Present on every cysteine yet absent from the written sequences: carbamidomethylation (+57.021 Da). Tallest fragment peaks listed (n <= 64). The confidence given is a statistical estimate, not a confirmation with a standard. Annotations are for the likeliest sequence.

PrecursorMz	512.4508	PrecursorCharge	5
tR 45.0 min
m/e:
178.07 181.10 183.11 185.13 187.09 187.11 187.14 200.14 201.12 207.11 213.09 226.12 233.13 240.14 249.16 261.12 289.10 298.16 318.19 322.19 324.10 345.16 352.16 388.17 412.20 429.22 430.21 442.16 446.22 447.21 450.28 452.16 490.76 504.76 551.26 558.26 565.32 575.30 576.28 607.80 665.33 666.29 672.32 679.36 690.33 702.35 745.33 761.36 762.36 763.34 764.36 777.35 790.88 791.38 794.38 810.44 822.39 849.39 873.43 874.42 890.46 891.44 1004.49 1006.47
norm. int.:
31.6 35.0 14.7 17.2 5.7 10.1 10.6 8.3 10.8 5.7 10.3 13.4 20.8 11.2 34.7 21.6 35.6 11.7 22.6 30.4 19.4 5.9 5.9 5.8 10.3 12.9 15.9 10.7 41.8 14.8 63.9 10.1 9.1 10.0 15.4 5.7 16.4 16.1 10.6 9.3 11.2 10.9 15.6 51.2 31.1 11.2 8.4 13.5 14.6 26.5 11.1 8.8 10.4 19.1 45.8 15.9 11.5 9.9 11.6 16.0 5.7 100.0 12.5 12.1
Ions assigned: y3+ (450.28), y4+ (565.32), y5+ (679.36), y6+ (794.38), y7+ (891.44), y7++ (446.22), y8+ (1006.47), y12++ (790.88), y16+++ (665.33), y18+++ (761.36), y6-NH3+ (777.35), y7-H2O+ (873.43), y7-NH3+ (874.42), a2+ (249.16), internal CQV (388.17), internal WKD (430.21), internal DPN[+0.9840]N (442.16), internal YCQ (452.16), internal KPYW (575.30), internal PYWKD (690.33), internal PN[+0.9840]NDFR (745.33), y12++ iso1 (791.38)
Proposed sequence: IYCQVGEKPYWKDPN[+0.9840]NDFRK
Confidence: probable
Other contenders: IYCQVGEKPYWKDPNN[+0.9840]DFRK (unlikely)
These differ only in where the modification sits.
Mods: deamidation on N15 | Formula: C116H168N30O34S | Calculated mass: 2557.2060 Da | Intensity explained: 48% | Protein match: Thioredoxin domain-containing protein 17 (TXNDC17, Q9BRA2) | Position in protein: 67-86 | Taxon: Homo sapiens | Residues the ladder does not order: I1-Y2, C3-Q4, V5-K8, P9-K12, F18-K20

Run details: Material from Homo sapiens was analysed. The sample: material: cultured colon cancer cells; method: Q Exactive LC-MS/MS. MS2 fragmentation method: HCD.